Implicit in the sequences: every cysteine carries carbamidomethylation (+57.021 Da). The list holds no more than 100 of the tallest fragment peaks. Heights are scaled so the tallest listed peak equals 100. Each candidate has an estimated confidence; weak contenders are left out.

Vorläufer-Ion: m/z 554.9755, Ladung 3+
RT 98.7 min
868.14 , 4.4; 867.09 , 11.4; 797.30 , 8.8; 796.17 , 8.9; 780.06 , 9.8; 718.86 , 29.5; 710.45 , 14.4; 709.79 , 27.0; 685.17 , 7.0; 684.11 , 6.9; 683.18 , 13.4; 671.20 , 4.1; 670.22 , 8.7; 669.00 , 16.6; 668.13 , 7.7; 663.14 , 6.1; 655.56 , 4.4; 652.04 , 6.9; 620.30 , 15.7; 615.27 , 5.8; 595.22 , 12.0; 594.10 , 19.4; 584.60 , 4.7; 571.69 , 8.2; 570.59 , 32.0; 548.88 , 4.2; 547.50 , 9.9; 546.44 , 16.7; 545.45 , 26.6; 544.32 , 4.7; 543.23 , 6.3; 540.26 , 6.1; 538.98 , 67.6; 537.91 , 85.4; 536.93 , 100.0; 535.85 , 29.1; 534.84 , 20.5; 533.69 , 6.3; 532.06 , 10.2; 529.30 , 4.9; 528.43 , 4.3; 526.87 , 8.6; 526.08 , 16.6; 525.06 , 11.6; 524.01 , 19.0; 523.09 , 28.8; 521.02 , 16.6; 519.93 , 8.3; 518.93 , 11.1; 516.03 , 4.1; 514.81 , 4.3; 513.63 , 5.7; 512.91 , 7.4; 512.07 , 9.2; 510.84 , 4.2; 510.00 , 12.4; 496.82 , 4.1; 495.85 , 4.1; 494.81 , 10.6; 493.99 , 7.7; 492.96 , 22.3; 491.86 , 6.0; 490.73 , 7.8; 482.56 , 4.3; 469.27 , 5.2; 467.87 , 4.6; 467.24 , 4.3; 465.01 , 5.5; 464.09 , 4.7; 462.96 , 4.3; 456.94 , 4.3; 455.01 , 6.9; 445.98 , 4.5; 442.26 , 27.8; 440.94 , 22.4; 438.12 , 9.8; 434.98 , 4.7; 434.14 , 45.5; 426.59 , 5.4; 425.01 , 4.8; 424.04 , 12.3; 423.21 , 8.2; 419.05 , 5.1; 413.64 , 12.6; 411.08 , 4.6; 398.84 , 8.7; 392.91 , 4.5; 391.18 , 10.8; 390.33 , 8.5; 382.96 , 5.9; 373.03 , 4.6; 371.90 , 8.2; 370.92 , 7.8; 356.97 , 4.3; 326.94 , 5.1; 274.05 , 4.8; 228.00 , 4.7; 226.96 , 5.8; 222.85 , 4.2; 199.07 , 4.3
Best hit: LILDDLLSWAVNYK
Match probability: 99%
Formula: C79H123N17O22 | Theoretical neutral mass: 1661.9029 Da | Matched intensity: 24% | Stretches of unproven order: L3-D4, D5-L6, N12-K14
Interpreted peaks:
- y3, 424.04
- y4, 523.09
- y5, 594.10
- y6, 780.06
- y7, 867.09
- y7 2+, 434.14
- y12 2+, 718.86
- b2, 226.96
- b4, 455.01
- b6, 683.18
- b7, 796.17
- b7 2+, 398.84
- b8 2+, 442.26
- b10 2+, 570.59
- b11 2+, 620.30
- y3 isotope, 425.01
- b6 isotope, 684.11
- y7 isotope, 868.14

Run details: The protein sample was treated with trypsin for digestion. Fragment ions were generated by CID. Fragment m/z values are accurate only to about 0.5.